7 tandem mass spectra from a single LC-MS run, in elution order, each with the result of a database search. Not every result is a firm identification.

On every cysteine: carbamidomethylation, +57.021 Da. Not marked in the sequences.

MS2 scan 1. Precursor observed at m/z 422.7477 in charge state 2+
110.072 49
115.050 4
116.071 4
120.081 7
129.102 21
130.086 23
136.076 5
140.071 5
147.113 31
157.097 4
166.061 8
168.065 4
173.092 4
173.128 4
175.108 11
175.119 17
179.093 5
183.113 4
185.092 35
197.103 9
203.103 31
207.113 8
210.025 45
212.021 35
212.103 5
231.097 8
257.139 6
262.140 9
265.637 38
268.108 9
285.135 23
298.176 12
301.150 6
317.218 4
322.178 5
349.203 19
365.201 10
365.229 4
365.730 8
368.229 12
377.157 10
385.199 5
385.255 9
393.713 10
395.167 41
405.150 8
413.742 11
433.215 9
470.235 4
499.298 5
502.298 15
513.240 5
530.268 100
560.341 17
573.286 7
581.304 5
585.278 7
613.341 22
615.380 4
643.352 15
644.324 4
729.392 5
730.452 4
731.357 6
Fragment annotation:
y1-H2O 129.10
y1-NH3 130.09
y1 147.11
b2-H2O 212.10
y3 317.22
precursor-H2O++ 413.74
y5 502.30
b6-H2O 581.30
y6 615.38
Peptide call: QTIGQAVK
Assignment confidence: fair, 80%
Lower-ranked matches: none in contention

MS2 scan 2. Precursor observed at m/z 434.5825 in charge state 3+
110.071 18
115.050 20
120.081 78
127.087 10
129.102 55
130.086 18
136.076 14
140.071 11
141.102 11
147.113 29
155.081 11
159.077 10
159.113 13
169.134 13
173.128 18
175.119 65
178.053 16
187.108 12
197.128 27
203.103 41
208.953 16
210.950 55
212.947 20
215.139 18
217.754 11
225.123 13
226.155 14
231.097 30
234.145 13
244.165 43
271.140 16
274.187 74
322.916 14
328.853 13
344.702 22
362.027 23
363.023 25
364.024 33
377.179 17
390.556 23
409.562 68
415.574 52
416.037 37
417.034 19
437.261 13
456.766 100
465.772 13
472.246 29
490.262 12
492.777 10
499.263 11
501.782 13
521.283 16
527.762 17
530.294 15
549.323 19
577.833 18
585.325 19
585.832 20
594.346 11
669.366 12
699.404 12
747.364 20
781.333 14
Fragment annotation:
imm. F 120.08
y1-H2O 129.10
y1-NH3 130.09
y1 147.11
y2-H2O 226.16
y2 244.17
y9++ 456.77
y10++ 577.83
b4-H2O 585.33
y7 699.40
Peptide call: FK[+114.0429]GRPGTLSPK
Assignment confidence: good, 85%
Lower-ranked matches: none in contention
Elemental formula: C58H96N18O16
Bond coverage: 5 of 10
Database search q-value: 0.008

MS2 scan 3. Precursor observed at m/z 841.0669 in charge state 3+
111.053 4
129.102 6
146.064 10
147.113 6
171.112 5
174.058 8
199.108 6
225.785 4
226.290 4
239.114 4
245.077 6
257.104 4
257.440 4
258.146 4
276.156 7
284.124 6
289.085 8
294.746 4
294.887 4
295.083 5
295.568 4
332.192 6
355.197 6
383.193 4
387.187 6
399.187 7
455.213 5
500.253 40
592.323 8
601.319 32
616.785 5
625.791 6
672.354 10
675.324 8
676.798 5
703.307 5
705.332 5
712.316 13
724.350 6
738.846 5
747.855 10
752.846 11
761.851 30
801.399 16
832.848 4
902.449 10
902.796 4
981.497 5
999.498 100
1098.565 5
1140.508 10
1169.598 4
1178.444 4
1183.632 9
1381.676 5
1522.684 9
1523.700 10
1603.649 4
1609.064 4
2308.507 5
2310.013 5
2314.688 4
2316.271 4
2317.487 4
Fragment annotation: -
Peptide call: none found

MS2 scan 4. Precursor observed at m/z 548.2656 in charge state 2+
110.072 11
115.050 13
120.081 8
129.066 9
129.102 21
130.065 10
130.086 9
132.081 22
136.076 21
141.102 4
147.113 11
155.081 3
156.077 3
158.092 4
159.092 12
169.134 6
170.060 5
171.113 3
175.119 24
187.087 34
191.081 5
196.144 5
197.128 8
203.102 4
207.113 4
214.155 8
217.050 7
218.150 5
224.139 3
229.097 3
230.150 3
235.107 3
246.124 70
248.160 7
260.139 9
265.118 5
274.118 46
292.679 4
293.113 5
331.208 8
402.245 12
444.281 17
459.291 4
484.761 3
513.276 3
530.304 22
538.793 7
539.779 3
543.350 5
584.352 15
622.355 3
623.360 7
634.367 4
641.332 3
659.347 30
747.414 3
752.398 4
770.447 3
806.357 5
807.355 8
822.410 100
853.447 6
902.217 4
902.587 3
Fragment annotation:
AG internal 129.07
imm. Y 136.08
y1-NH3 158.09
imm. W 159.09
y1 175.12
a2 246.12
YE-CO internal 265.12
b2 274.12
YE internal 293.11
y3 331.21
y4 402.25
y5-NH3 513.28
y5 530.30
y6-H2O 641.33
y6 659.35
y7 822.41
Peptide call: SWYEQAGVR
Assignment confidence: firm, 98%
Lower-ranked matches: none in contention
Elemental formula: C49H70N14O15
Bond coverage: 6 of 8
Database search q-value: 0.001

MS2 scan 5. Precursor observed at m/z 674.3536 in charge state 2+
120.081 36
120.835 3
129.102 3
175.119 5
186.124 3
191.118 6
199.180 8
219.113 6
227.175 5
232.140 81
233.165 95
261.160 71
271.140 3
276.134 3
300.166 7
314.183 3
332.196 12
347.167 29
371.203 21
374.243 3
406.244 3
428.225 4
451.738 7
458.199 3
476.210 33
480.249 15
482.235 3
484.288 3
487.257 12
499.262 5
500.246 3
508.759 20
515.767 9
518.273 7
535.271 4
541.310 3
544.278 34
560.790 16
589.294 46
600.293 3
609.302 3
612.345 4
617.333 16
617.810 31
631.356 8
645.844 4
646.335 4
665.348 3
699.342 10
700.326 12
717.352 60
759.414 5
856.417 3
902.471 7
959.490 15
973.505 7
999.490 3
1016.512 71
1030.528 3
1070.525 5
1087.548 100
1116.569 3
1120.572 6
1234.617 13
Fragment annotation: -
Peptide call: not identified
Some peaks fit a peptide that may have been co-isolated: LIFAGKQLEDGR [z=2] - y1 175.12, b2 227.18, y2 232.14, y3 347.17, b3 374.24, y4 476.21, y5 589.29, y6 717.35, y8 902.47, y9 973.51, y10 1120.57

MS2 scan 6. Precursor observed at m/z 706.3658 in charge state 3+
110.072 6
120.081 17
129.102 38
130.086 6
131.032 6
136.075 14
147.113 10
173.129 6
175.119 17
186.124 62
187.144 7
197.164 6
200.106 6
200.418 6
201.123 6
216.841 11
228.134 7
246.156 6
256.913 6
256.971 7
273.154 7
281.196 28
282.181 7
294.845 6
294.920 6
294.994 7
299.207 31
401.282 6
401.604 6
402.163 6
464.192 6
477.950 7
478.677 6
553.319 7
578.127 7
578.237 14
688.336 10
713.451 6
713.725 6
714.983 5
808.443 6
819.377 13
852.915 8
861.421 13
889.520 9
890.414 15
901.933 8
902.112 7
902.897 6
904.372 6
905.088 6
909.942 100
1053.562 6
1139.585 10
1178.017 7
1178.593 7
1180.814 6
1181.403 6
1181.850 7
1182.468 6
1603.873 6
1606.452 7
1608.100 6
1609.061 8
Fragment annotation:
imm. Y 136.08
SL-CO internal 173.13
y1 175.12
b2 186.12
SL internal 201.12
b3-H2O 281.20
b3-NH3 282.18
b3 299.21
y3 464.19
y4 578.24
y6 819.38
y13++ 861.42
y7 890.41
y14++ 909.94
Peptide call: GKIPPYSLEK[+114.0429]ALQNCER
Assignment confidence: firm, 98%
Lower-ranked matches: none in contention
Elemental formula: C91H149N27O29S
Bond coverage: 8 of 16
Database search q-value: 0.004

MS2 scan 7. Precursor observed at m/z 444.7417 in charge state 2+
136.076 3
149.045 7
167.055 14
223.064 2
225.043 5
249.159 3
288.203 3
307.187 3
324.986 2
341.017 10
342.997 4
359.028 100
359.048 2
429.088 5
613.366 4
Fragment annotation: -
Peptide call: none found

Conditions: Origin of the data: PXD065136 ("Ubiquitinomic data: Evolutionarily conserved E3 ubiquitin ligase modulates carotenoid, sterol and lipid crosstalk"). organism=Phaffia rhodozyma. Recorded for this sample: strain: CBS 6938; genotype: wild type; material: cells; time: 12 h culture; extract: K-ε-GG ubiquitin remnant peptide enrichment. Enzyme used for proteolysis: trypsin. The instrument was Q Exactive HF-X, and the fragmentation method was HCD.